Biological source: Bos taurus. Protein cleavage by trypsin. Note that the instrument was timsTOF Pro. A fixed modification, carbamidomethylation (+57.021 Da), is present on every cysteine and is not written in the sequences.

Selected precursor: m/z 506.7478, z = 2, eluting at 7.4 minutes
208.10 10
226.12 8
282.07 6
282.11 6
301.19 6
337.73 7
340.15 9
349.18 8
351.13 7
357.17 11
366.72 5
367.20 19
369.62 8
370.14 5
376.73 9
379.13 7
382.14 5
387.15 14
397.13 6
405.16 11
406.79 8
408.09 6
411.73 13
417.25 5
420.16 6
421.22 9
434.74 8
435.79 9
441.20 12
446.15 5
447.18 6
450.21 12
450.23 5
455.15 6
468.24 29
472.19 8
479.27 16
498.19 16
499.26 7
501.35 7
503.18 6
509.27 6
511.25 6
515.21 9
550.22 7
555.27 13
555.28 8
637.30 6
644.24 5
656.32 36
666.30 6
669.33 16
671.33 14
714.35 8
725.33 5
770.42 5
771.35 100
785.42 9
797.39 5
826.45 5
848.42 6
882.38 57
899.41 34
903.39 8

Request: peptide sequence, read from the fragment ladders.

Precursor (2+) at m/z 506.7478: neutral mass 1011.481 Da.

In the y series, reading runs from the C-terminus and begins at water plus a proton (19.018):
y(n) 367.20: +348.18 = a stretch that the mass alone does not identify
y(n) 468.24: +101.04 = T
y(n) 555.28: +87.04 = S
y(n) 656.32: +101.04 = T
y(n) 771.35: +115.03 = D
y(n) 899.41: +128.06 = Q
Gap from the last y ion to MH+: 113.08 = L/I

These steps get as far as LQDTST{348.18}, leaving the gaps open. Mass does not tell L from I, so L stands for either.

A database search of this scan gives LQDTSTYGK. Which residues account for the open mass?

YGK accounts for the 348.18 gap (calc. 348.180).
Its calculated mass is 1011.487 Da, and the precursor gives 1011.481.

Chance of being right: 0.99
Peak annotations: 771.35 (y7), 882.38 (y8-17), 656.32 (y6), 899.41 (y8), 468.24 (y4), 367.20 (y3), 441.20 (b4-17), 450.21 (y8^2+), 357.17 (b3), 405.16 (int(DTST)), 340.15 (b3-17), 555.28 (y5), 349.18 (y3-18), 450.23 (y4-18)